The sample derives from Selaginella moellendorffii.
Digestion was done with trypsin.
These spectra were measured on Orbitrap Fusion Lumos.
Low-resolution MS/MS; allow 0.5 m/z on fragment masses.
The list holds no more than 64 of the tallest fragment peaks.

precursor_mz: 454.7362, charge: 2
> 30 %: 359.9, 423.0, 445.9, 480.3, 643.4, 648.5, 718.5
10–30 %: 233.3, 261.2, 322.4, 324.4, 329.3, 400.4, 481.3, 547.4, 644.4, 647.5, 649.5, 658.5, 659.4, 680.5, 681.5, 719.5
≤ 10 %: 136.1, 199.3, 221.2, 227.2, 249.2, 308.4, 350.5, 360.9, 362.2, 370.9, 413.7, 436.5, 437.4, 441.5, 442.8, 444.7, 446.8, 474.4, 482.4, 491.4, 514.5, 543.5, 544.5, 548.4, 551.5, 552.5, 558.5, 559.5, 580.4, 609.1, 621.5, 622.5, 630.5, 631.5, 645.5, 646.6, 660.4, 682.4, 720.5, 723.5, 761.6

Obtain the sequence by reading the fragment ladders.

Neutral mass 907.458 Da (precursor m/z 454.7362, 2+).

y series from the C-terminal end, starting value H2O + H+ (19.018):
y(n) 329.3: +310.3 = tentatively F + Y, or M(+15.99) + Y, order unknown
y(n) 400.4: +71.1 = A
y(n) 547.4: +147.0 = F
y(n) 648.5: +101.1 = T
y(n) 761.6: +113.1 = L/I
From the last y ion up to MH+: 146.9 = a mass that would fit F, or M(+15.99)

With a proton (1.007) as the starting point, the b ladder from the N-terminus reads:
b2 261.2: +260.2 = tentatively E + M, or F + L/I, or L/I + M(+15.99), or P + Y, order unknown
b3 362.2: +101.0 = T
b5 580.4: +218.2 = tentatively A + F, or A + M(+15.99), or C + D, or M + S, order unknown
Going from the last b ion to the whole peptide (MH+ minus water): 310.1 = tentatively F + Y, or M(+15.99) + Y, order unknown

Result: (146.9 Da)LTFA(310.3 Da), incomplete where a mass is shown. L is written for L/I.

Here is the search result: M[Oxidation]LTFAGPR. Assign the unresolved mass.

146.9 Da is M[Oxidation], whose residues add up to 147.035.
310.3 Da is GPR, whose residues add up to 310.175.
Whole peptide: calculated 907.459 Da, measured 907.458.

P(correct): 98%
Labelled peaks: parent-H2O²⁺ 445.9, y6 648.5, b2 261.2, a2 233.3, y5 547.4, y6 iso1 649.5, y4 400.4, y3 329.3, b5 580.4, y6-H2O 630.5, y5 iso1 548.4, b3 362.2, b4-H2O 491.4, y7 761.6